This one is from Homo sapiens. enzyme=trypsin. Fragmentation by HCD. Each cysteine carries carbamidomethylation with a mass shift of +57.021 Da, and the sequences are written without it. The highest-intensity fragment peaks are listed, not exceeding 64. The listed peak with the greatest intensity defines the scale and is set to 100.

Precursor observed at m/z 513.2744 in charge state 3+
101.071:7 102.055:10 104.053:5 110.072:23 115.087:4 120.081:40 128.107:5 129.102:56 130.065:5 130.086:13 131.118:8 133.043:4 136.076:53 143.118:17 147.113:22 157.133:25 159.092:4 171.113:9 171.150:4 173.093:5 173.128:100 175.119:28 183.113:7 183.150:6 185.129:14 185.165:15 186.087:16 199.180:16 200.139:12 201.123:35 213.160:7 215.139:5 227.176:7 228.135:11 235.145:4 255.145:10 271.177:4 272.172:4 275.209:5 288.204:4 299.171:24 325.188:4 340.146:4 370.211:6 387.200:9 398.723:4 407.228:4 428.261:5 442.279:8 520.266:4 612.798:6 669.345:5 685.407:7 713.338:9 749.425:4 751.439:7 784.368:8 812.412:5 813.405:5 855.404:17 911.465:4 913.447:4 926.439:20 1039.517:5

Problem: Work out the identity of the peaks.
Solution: y1-H2O at 129.102; y1-NH3 at 130.086; imm. C(cam) at 133.043; imm. Y at 136.076; y1 at 147.113; a2 at 173.128; b2-H2O at 183.113; b2 at 201.123; y2 at 275.209; internal IAN at 299.171; internal ANLA at 370.211; y9++ at 520.266; y11++ at 612.798; y12++ at 669.345; y5 at 713.338; y6 at 784.368; y7 at 855.404; y8 at 926.439; y9 at 1039.517

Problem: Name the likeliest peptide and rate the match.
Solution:
1) SLIANLAAAN[+0.9840]CYKK - almost certain

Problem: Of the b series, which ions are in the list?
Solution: b2.

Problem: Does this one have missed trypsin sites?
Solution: Missed sites: 1, after K13.